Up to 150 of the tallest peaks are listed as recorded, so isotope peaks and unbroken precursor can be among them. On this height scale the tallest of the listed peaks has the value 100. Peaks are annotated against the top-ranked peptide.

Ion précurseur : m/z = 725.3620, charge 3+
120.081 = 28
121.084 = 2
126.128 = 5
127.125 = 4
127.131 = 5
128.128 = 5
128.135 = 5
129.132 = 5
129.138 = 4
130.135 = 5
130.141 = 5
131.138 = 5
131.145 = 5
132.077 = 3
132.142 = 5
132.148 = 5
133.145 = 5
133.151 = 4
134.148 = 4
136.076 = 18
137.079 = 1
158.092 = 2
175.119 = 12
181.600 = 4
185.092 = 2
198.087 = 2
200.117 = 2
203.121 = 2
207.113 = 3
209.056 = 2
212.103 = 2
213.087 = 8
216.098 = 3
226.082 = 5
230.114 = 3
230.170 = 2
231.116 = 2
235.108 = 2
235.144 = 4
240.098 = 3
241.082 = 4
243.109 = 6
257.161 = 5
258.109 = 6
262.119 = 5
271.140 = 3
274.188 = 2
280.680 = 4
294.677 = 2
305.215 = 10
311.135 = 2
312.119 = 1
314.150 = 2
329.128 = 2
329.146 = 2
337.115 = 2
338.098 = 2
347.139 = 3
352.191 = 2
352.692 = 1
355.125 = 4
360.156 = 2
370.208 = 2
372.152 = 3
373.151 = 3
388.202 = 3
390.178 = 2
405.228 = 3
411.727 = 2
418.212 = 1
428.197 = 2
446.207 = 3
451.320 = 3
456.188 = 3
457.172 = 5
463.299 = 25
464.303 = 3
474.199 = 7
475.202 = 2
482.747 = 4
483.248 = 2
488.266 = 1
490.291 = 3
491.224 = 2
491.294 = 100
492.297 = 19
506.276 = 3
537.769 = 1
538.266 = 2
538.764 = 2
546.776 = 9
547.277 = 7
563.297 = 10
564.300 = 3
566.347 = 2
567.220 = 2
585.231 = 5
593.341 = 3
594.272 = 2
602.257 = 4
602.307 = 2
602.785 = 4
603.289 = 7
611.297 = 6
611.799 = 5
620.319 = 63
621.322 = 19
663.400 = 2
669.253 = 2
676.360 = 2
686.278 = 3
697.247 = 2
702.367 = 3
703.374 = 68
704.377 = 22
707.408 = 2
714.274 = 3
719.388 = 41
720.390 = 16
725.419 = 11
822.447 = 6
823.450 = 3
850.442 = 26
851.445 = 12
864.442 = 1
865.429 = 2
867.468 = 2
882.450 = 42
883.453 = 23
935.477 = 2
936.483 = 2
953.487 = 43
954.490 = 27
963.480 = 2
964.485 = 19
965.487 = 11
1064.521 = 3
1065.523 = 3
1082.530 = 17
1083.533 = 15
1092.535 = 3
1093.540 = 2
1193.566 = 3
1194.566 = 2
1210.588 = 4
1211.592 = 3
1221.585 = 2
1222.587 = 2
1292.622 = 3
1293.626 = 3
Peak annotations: y1 +R at 175.119 | y2 +V at 274.188 | y3 +M at 405.228 | y4 +T at 506.276 | y5 +G at 563.297 | y6 +G at 620.319 | y7 +V at 719.388 | y8 +Y at 882.450 | y9 +A at 953.487 | y10 +E at 1082.530 | y11 +Q at 1210.588 | b1 +(+304.21)-W at 491.294 | b3 +PD at 703.374 | b4 +F at 850.442 | b5 +N at 964.485 | b6 +Q at 1092.535 | b7 +E at 1221.585 | b8 +A at 1292.622 | y1-NH3 at 158.092 | y2-NH3 at 257.161 | y3-NH3 at 388.202 | y4-H2O at 488.266 | y6-H2O at 602.307 | y6-NH3 at 603.289 | y7-NH3 at 702.367 | y8-H2O at 864.442 | y8-NH3 at 865.429 | y9-H2O at 935.477 | y10-H2O at 1064.521 | y11-NH3 at 1193.566 | a1 at 463.299 | a4 at 822.447 | internal PD-CO at 185.092 | internal GGT-H2O at 198.087 | internal MV-CO at 203.121 | internal AY-CO at 207.113 | internal PD at 213.087 | internal GGT at 216.098 | internal QE-CO at 230.114 | internal MV at 231.116 | internal AY at 235.108 | internal QE-H2O at 240.098 | internal NQ at 243.109 | internal QE at 258.109 | internal FN at 262.119 | internal QEA-H2O at 311.135 | internal QEA at 329.146 | internal GGTM at 347.139 | internal PDF at 360.156 | internal NQE at 372.152 | internal FNQ at 390.178 | internal PDFN at 474.199 | internal PDFNQ at 602.257 | immonium F at 120.081 | immonium Y at 136.076 | cleaved tag at 305.215 | reporter at 126.128 | reporter at 127.125 | reporter at 127.131 | reporter at 128.128 | reporter at 128.135 | reporter at 129.132 | reporter at 129.138 | reporter at 130.135 | reporter at 130.141 | reporter at 131.138 | reporter at 131.145 | reporter at 132.142 | reporter at 132.148 | reporter at 133.145 | reporter at 133.151 | reporter at 134.148 | immonium F+i at 121.084 | immonium Y+i at 137.079 | a1+i at 464.303 | internal PDFN+i at 475.202 | b1+i at 492.297 | y5+i at 564.300 | y6+i at 621.322 | b3+i at 704.377 | y7+i at 720.390 | a4+i at 823.450 | b4+i at 851.445 | y8+i at 883.453 | y9+i at 954.490 | b5+i at 965.487 | y10-H2O+i at 1065.523 | y10+i at 1083.533 | b6+i at 1093.540 | y11-NH3+i at 1194.566 | y11+i at 1211.592 | b7+i at 1222.587 | b8+i at 1293.626
Top candidate: (+304.21)-WPDFNQEAYVGGTMVR
Probability correct: 0.99
Also possible: none
PTMs: a TMTpro tag on the N-terminus; Molecular formula: C92[13C]7H145N23[15N]2O28S; Calculated mass: 2173.0587 Da; Precursor error: +2.5 ppm; Matched intensity: 85%; Backbone bonds with an ion: 14 of 15; Source protein: Polypeptide N-acetylgalactosaminyltransferase 2 (Galnt2, Q6PB93); Species: Mus musculus; Observed mass: 2173.064 Da

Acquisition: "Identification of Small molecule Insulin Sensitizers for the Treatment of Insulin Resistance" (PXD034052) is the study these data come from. Sample from Mus musculus. Experimental condition: multiplex: pooled TMTpro-16plex channels of mixed experimental conditions. Protease used: trypsin. Note that the data were acquired on Orbitrap Eclipse with HCD fragmentation.